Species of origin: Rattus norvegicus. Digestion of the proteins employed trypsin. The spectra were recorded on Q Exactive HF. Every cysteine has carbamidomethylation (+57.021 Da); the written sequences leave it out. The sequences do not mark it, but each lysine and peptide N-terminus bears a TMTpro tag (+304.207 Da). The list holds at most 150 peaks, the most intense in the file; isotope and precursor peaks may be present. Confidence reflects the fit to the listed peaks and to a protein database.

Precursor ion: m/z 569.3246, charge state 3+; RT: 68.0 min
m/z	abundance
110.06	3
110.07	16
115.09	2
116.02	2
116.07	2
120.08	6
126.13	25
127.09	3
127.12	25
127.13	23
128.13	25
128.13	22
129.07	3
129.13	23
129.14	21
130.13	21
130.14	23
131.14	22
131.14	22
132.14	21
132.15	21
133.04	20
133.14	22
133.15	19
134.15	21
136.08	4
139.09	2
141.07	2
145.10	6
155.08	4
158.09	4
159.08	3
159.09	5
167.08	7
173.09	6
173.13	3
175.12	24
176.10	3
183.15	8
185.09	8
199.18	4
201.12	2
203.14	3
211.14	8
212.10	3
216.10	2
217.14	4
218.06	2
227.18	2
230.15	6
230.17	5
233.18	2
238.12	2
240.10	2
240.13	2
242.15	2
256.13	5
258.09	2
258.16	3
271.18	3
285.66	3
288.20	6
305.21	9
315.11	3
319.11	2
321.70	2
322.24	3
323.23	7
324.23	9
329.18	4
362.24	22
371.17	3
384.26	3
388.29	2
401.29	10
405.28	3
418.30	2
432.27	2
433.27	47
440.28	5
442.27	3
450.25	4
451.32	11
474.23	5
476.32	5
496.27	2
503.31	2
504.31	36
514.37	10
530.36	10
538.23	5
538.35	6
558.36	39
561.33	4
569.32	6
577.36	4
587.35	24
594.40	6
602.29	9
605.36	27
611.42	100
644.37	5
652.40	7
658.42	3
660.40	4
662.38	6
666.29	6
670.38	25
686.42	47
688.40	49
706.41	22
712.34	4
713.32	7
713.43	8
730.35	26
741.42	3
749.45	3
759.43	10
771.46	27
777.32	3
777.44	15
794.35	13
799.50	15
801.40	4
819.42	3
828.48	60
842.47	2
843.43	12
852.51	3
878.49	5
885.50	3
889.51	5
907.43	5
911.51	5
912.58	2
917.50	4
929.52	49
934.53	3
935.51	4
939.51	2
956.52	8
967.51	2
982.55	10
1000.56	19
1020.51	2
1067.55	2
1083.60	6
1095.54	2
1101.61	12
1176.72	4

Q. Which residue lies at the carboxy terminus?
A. Arginine, i.e. R.

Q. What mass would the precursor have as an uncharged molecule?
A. (m/z − 1.00728) × 3 = 1704.952 Da.

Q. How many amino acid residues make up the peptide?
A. 13 residues.

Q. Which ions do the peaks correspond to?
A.
- y1 +R, 175.12
- y2 +I, 288.20
- y3 +L, 401.29
- y4 +L, 514.37
- y5 +P, 611.42
- y6 +C, 771.46
- y7 +G, 828.48
- y8 +T, 929.52
- y9 +A, 1000.56
- y10 +T, 1101.61
- b1 +Q, 433.27
- b2 +A, 504.31
- b3 +T, 605.36
- b4 +T, 706.41
- b5 +A, 777.44
- b6 +T, 878.49
- b7 +G, 935.51
- b8 +C, 1095.54
- y1-NH3, 158.09
- y2-NH3, 271.18
- y3-NH3, 384.26
- y5-NH3, 594.40
- y8-H2O, 911.51
- y9-H2O, 982.55
- y10-H2O, 1083.60
- b3-H2O, 587.35
- b4-H2O, 688.40
- b5-H2O, 759.43
- b7-H2O, 917.50
- a1, 405.28
- a2, 476.32
- a3, 577.36
- a5, 749.45
- a8, 1067.55
- prec^3, 569.32
- TG-H2O internal, 141.07
- AT-CO internal, 145.10
- AT-H2O internal, 155.08
- TG internal, 159.08
- AT internal, 173.09
- PL-CO internal, 183.15
- LL-CO internal, 199.18
- PL internal, 211.14
- GC internal, 218.06
- LL internal, 227.18
- CP internal, 258.09
- GCP internal, 315.11
- TGC internal, 319.11
- PLL internal, 324.23
- CPL internal, 371.17
- immonium C(cam), 133.04
- cleaved tag, 305.21
- reporter ion, 126.13
- reporter ion, 127.12
- reporter ion, 127.13
- reporter ion, 128.13
- reporter ion, 128.13
- reporter ion, 129.13
- reporter ion, 129.14
- reporter ion, 130.13
- reporter ion, 130.14
- reporter ion, 131.14
- reporter ion, 131.14
- reporter ion, 132.14
- reporter ion, 132.15
- reporter ion, 133.14
- reporter ion, 133.15
- reporter ion, 134.15

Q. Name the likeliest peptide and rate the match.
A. {"QATTATGCPLLIR": 0.99}

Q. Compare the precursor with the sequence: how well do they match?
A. The calculated m/z equals 569.3245; accordingly, the error equals +0.1 ppm.

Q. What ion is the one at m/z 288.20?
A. mz=288.20; ion=y2; description=the last 2 residues (IR), charge 1+